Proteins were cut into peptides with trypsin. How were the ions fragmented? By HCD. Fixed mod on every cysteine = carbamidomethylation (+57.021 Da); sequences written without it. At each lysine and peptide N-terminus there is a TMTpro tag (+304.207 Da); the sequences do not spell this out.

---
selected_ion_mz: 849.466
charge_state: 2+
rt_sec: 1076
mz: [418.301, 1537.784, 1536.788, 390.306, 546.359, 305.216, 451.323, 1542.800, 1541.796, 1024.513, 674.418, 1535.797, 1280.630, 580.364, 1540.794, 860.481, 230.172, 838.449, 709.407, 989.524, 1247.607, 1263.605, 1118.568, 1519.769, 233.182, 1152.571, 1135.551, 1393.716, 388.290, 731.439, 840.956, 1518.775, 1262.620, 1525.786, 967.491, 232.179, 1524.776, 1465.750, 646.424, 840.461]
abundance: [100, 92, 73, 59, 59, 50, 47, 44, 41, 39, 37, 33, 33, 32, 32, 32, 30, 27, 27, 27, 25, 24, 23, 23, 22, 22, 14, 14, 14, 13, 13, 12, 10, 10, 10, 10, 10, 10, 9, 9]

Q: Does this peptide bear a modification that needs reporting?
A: No, none.

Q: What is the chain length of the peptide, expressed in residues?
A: It has 9 residues.

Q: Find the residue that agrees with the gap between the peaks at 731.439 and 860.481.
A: Subtraction gives 129.042, which matches the residue mass of glutamate (E) (129.043).

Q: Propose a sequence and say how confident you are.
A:
#1 IQQGEEEEK [near certain, 99%]

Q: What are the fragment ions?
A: tag ion (305.216) | a1 (390.306) | b1 (418.301) | y1 (451.323) | b2 (546.359) | y2 (580.364) | a3 (646.424) | b3 (674.418) | y3 (709.407) | b4 (731.439) | y4 (838.449) | p-H2O^2 (840.461) | p-NH3^2 (840.956) | b5 (860.481) | y5 (967.491) | b6 (989.524) | y6 (1024.513) | b7 (1118.568) | y7-NH3 (1135.551) | y7 (1152.571) | b8 (1247.607) | y8-H2O (1262.620) | y8-NH3 (1263.605) | y8 (1280.630)

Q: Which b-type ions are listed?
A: b1, b2, b3, b4, b5, b6, b7 and b8.

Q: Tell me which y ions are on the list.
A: y1, y2, y3, y4, y5, y6, y7 and y8.